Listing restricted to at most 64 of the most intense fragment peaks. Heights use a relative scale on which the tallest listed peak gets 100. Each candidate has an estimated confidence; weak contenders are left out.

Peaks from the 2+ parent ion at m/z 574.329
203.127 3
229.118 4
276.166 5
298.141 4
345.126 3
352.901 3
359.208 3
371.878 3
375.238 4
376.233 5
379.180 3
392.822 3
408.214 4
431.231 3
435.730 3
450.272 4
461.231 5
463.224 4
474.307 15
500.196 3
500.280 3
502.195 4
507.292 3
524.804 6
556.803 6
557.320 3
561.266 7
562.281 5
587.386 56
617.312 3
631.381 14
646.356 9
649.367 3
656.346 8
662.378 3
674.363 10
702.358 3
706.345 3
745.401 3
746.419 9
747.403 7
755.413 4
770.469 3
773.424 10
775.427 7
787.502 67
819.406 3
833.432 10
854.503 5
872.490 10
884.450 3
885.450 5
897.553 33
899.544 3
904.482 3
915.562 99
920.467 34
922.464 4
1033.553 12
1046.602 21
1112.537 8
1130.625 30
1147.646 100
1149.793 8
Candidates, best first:
1. TMQK[Lactyl]LVVTR, probability 90%
Elemental formula: C49H90N14O15S | Theoretical neutral mass: 1146.6431 Da | Share of listed intensity explained: 63% | Residues the ladder does not order: T8-R9
Peaks accounted for:
276.166,y(2)
375.238,y(3)
474.307,y(4)
587.386,y(5)
787.502,y(6)
915.562,y(7)
1046.602,y(8)
561.266,b(4)
674.363,b(5)
773.424,b(6)
872.490,b(7)
770.469,y(6)-NH3
897.553,y(7)-H2O
656.346,b(5)-H2O
755.413,b(6)-H2O
646.356,a(5)
1147.646,p

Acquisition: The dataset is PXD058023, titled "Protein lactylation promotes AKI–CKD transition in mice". The biological material was derived from Mus musculus. Sample conditions: material: kidney. Digestion of the proteins employed trypsin. Source instrument: timsTOF Pro. Note that fragments of known charge are reported as if singly charged.